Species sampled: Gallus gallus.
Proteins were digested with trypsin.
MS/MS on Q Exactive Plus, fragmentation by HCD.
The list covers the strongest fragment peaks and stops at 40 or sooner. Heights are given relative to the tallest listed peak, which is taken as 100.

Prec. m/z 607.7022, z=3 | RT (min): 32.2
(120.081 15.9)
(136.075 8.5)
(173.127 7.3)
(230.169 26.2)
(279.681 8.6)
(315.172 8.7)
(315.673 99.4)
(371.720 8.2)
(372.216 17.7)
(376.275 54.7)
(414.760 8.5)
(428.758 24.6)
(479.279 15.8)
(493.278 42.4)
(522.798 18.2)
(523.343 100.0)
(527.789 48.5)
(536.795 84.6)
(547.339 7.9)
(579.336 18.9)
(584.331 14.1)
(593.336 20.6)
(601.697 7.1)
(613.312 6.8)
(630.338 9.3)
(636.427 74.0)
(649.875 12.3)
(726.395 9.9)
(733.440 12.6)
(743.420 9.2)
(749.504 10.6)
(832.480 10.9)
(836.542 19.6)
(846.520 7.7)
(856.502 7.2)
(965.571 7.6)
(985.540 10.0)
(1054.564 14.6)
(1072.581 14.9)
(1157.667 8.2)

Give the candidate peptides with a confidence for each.
(+229.16)-REDILESILFK(+229.16)
Confidence: 0.99

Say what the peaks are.
523.343 → y2
315.673 → b3++
536.795 → b7++
636.427 → y3
376.275 → y1
527.789 → b7-H2O++
493.278 → b6++
230.169 → tag ion
428.758 → b5++
593.336 → b8++
836.542 → y5
372.216 → b4++
120.081 → imm F
479.279 → y10+++
1072.581 → b7
1054.564 → b7-H2O
584.331 → b8-H2O++
649.875 → b9++
749.504 → y4
985.540 → b6
726.395 → b4-NH3
630.338 → b3
743.420 → b4
856.502 → b5
601.697 → precursor-H2O+++
613.312 → b3-NH3